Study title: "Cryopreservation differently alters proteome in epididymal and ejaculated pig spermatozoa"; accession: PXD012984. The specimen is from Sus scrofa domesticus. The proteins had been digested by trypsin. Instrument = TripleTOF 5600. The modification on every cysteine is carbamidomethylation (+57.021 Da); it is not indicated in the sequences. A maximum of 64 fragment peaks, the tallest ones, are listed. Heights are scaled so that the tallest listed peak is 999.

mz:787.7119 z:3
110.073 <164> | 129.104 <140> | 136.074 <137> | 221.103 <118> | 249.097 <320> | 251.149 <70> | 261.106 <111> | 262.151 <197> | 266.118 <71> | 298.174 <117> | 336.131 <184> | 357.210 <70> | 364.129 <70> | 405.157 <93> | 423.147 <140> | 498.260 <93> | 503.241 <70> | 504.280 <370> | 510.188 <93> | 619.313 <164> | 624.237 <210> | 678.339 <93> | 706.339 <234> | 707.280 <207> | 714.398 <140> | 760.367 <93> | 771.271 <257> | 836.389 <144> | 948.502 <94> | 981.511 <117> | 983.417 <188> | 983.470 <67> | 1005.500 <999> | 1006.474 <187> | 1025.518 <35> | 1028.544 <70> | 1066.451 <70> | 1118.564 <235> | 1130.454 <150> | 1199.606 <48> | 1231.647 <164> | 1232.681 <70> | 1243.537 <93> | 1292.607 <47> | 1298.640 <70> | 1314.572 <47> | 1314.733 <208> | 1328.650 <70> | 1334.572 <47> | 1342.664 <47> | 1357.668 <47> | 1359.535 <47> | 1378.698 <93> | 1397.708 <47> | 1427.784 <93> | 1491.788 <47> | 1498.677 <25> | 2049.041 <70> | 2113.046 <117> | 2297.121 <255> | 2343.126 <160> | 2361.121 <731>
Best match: [-17.0265]-QHSSSNM[+15.9949]VIM[+15.9949]LIGNKSDLESR
Confidence in the match: high
Modifications: cyclisation to pyroglutamate on the N-terminus, oxidation on M7 and oxidation on M10
Molecular formula: C96H161N29O36S2
Precursor mass error: +1.6 ppm
Matched intensity: 59%
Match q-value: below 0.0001
Protein match: RAB2B, member RAS onco family (RAB2B, A0A8D0MP41)
Residues: 106-126
Taxon: Sus scrofa
Stretches of unproven order: Q1-H2, G13-K15, L18-E19, S20-R21
Annotated peaks:
imm H	110.073
a2	221.103
b2	249.097
y2	262.151
b3	336.131
b4-H2O	405.157
y4	504.280
b5	510.188
y5	619.313
b6	624.237
y6	706.339
b7	771.271
b9	983.417
y9	1005.500
y10	1118.564
b10	1130.454
y11	1231.647
b11	1243.537
y12	1378.698
y13-CH4SO	1427.784
y13	1491.788
y19	2113.046
prec	2361.121